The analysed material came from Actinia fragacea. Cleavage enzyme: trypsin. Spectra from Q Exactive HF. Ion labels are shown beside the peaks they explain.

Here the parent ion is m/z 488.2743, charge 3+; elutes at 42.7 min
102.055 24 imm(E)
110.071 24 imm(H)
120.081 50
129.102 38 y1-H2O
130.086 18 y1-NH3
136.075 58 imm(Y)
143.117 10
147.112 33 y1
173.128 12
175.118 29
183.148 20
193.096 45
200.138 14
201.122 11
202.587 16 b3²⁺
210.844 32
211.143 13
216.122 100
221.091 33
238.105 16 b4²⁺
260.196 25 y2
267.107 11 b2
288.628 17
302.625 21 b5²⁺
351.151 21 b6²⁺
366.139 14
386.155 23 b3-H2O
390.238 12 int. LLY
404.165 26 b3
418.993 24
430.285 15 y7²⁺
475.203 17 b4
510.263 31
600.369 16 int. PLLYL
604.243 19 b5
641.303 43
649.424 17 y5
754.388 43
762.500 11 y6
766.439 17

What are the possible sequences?
HEHAEPLLYLIK
Estimated confidence: confident, 99%